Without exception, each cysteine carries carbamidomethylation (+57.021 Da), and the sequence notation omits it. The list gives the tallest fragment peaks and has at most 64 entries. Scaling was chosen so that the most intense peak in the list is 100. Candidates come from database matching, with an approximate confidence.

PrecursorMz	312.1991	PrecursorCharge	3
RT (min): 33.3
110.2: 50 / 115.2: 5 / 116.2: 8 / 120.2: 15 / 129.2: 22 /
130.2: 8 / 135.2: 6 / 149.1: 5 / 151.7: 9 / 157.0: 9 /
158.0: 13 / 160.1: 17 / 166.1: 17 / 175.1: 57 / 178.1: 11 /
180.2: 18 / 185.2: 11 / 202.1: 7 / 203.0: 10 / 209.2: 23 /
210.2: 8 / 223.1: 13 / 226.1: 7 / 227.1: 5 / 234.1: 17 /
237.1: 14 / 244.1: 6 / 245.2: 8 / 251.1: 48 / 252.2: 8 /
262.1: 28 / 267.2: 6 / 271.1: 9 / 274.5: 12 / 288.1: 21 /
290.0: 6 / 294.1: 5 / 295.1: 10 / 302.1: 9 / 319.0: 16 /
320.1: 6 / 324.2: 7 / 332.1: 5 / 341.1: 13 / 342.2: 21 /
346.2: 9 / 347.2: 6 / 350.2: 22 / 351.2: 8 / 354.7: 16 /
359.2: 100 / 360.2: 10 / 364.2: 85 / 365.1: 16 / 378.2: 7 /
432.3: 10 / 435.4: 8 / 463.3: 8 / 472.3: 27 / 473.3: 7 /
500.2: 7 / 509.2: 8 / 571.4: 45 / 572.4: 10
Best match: LLHVLPSR (99%)
Modified residues: none; Chemical formula: C43H75N13O10; Theoretical neutral mass: 933.5760 Da; Intensity explained: 53%; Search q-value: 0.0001; Observed mass: 933.575 Da; Order not shown by the fragments: none
Identified fragments: 175.1 = y1, 262.1 = y2, 359.2 = y3, 180.2 = y3++, 472.3 = y4, 571.4 = y5, 354.7 = y6++, 364.2 = b3, 463.3 = b4, 158.0 = y1-NH3, 244.1 = y2-H2O, 341.1 = y3-H2O, 342.2 = y3-NH3, 209.2 = b2-H2O, 110.2 = Imm-H, 360.2 = y3 isotope, 365.1 = b3 isotope, 473.3 = y4 isotope, 572.4 = y5 isotope

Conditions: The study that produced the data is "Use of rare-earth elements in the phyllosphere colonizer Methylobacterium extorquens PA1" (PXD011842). The origin of the sample is Methylorubrum extorquens PA1. The sample: strain: PA1; material: bacterial cells; setting: in planta (Arabidopsis thaliana phyllosphere). Proteins were cut into peptides with trypsin. Instrument used: Orbitrap Fusion. Fragmentation used: HCD. Fragment m/z values are accurate only to about 0.5.